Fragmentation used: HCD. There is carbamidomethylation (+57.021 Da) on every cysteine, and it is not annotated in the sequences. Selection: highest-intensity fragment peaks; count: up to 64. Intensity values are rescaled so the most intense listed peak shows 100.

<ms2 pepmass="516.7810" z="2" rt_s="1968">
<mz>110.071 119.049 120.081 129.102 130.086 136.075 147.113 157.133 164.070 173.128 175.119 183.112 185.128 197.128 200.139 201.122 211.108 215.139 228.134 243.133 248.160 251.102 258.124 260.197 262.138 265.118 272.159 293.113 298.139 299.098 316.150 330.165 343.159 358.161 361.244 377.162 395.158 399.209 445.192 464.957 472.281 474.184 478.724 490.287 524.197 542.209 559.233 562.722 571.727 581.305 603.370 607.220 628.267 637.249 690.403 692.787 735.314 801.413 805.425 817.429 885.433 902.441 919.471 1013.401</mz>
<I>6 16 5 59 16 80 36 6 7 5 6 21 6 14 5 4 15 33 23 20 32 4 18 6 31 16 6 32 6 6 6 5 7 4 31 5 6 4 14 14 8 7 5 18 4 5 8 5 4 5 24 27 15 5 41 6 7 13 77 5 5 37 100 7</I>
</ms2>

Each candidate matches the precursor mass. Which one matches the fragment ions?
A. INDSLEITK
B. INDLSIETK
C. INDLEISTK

INDSLEITK (A). In terms of matched b and y ions, the counts are 10 for A, 8 for B and 7 for C.

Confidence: 99%
Marked peaks: 129.102 y1-H2O, 130.086 y1-NH3, 147.113 y1, 173.128 internal SL-CO, 183.112 internal SL-H2O, 197.128 internal IT-H2O, 200.139 a2, 201.122 internal SL, 211.108 b2-NH3, 215.139 internal IT, 228.134 b2, 243.133 internal LE, 248.160 y2, 298.139 internal DSL-H2O, 316.150 internal DSL, 330.165 internal SLE, 343.159 b3, 361.244 y3, 445.192 internal DSLE, 472.281 y4-H2O, 490.287 y4, 603.370 y5, 690.403 y6, 805.425 y7, 902.441 y8-NH3, 919.471 y8